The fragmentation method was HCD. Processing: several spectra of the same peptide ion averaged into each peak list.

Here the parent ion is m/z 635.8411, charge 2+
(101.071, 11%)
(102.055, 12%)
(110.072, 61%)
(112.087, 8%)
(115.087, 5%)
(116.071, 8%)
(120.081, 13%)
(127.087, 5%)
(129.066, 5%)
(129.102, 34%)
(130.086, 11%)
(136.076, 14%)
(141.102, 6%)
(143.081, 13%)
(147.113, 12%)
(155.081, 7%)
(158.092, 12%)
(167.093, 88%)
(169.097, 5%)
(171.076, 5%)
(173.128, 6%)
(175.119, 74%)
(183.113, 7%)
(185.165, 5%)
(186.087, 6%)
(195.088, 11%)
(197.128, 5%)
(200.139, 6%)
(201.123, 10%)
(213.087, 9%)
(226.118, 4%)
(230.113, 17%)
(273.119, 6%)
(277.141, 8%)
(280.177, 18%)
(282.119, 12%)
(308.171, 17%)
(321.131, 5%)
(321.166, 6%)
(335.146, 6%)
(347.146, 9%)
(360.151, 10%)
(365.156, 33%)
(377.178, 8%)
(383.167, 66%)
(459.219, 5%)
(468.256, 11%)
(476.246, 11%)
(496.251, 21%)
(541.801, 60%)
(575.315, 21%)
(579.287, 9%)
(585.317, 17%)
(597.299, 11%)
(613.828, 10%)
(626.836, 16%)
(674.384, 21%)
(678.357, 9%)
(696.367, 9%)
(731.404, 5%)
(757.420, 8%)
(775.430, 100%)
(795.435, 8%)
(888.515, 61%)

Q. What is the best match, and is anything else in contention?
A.
1. TSH[+57.0215]ITVVVSDR (0.99)

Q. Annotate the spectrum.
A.
- Imm-H, 110.072
- Imm-R-17, 112.087
- y1-17, 158.092
- b2-18, 171.076
- int. TV-28, 173.128
- y1, 175.119
- int. TV-18, 183.113
- int. TV, 201.123
- y2-17, 273.119
- int. H[+57.0215]I-28, 280.177
- int. SH[+57.0215], 282.119
- int. H[+57.0215]I, 308.171
- y3-17, 360.151
- b3-18, 365.156
- y3, 377.178
- b3, 383.167
- y4-17, 459.219
- a4, 468.256
- y4, 476.246
- b4, 496.251
- y9^2+, 541.801
- y5, 575.315
- b5-18, 579.287
- y10^2+, 585.317
- b5, 597.299
- precursor-18^2+, 626.836
- y6, 674.384
- b6-18, 678.357
- b6, 696.367
- y7-18, 757.420
- y7, 775.430
- b7, 795.435
- y8, 888.515

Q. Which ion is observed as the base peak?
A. Peak at m/z 775.430, assigned y7: the last 7 residues (TVVVSDR), charge 1+.

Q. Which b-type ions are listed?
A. b3, b4, b5, b6 and b7.